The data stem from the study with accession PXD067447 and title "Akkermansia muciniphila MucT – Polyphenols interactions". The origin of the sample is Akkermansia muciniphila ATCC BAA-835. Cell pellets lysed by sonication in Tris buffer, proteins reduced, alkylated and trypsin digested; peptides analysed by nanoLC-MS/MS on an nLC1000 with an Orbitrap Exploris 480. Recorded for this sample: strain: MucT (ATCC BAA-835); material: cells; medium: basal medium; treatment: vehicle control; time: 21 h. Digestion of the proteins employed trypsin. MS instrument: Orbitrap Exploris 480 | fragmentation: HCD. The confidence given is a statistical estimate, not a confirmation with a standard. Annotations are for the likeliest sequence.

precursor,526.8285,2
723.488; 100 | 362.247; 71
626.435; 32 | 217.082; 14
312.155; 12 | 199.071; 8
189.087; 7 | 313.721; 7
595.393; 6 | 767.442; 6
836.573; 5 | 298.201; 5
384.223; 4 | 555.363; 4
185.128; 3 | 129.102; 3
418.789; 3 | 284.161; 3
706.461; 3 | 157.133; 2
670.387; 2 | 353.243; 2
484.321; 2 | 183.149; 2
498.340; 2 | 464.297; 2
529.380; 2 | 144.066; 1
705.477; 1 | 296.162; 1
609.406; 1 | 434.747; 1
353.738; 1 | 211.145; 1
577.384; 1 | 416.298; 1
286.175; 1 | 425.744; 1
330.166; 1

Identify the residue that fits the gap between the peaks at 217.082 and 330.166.
Measured gap 113.084 versus residue mass 113.084: a match to leucine or isoleucine (L/I).

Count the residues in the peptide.
9 amino acid residues.

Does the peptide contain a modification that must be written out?
Modifications to report: none.

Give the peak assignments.
416.298 -> y3 | 529.380 -> y4 | 626.435 -> y5 | 313.721 -> y5++ | 723.488 -> y6 | 362.247 -> y6++ | 836.573 -> y7 | 418.789 -> y7++ | 217.082 -> b2 | 330.166 -> b3 | 129.102 -> y1-H2O | 609.406 -> y5-NH3 | 706.461 -> y6-NH3 | 353.738 -> y6-NH3++ | 199.071 -> b2-H2O | 312.155 -> b3-H2O | 189.087 -> a2 | 183.149 -> int LP-CO | 211.145 -> int LP | 464.297 -> int PPIR | 577.384 -> int PPIRL

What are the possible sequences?
DTLPPIRLK (0.99)
Likely co-fragmented peptide: ALTPDAPVLR, charge 2, m/z 526.81; its peaks: 185.128 -> b2 | 286.175 -> b3 | 484.321 -> y4 | 555.363 -> y5 | 670.387 -> y6 | 767.442 -> y7